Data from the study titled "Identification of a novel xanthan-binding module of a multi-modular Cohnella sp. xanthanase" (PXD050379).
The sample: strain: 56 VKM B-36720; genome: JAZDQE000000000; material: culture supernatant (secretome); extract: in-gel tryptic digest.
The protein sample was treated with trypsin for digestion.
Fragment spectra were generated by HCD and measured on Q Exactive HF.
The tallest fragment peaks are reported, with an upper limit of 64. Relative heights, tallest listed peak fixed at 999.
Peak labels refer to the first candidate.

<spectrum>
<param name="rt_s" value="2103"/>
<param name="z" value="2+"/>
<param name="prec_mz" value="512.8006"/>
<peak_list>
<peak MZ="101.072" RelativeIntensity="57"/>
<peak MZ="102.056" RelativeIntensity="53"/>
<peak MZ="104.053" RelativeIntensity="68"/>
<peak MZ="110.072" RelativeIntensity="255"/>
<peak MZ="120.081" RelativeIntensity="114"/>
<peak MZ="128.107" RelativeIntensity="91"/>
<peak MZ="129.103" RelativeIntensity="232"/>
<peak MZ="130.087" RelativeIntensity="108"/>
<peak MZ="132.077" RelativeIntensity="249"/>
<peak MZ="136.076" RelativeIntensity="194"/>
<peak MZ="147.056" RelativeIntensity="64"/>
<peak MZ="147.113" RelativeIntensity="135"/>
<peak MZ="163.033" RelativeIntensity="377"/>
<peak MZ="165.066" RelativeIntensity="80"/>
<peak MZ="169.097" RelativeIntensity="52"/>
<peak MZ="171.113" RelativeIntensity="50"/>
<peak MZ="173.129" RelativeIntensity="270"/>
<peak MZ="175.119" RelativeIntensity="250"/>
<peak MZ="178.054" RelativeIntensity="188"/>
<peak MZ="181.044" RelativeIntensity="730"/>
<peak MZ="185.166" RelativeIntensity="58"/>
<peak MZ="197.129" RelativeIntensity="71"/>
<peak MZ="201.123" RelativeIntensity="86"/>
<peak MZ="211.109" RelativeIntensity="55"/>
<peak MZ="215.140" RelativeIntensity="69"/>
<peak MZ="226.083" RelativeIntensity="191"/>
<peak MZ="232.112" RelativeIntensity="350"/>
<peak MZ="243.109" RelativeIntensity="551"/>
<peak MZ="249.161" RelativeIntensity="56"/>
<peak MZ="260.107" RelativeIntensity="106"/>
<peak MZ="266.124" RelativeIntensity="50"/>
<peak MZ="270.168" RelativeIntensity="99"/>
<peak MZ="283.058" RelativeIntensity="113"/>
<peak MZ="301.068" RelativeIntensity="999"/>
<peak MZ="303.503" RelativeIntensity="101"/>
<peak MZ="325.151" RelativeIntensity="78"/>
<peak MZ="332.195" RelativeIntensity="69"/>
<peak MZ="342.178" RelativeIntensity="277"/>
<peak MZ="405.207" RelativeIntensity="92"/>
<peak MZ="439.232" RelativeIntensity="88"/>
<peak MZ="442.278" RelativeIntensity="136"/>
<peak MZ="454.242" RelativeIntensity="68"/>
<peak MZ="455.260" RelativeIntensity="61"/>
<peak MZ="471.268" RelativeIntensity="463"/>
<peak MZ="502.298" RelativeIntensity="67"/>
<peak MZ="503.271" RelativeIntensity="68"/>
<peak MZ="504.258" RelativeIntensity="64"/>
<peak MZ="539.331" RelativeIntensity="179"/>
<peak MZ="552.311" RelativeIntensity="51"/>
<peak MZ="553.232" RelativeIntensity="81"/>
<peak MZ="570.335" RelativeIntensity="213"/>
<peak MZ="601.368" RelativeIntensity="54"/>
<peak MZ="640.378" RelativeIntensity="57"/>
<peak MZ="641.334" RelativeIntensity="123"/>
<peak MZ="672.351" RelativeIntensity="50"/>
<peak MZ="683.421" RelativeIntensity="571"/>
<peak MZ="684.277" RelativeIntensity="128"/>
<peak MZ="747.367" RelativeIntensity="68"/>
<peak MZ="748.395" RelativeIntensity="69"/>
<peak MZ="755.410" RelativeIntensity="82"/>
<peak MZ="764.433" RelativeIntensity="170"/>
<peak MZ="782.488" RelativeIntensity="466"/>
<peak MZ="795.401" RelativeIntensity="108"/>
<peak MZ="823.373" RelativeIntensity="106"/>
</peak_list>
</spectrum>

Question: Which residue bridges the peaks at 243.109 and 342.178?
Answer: Spacing 99.069 -> valine (V), residue mass 99.068.

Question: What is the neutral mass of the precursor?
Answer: A neutral mass of 1023.587 Da follows from (m/z − 1.00728) × 2.

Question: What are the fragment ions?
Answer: {"y1": 175.12, "y4": 471.27, "y5": 570.34, "y6": 683.42, "y7": 782.49, "b2": 243.11, "b3": 342.18, "b4": 455.26, "y4-NH3": 454.24, "b2-NH3": 226.08, "b3-NH3": 325.15, "imm Q": 101.07}

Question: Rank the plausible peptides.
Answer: NQVLVPQAR (prob. 99%)

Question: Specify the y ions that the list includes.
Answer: y1, y4, y5, y6 and y7.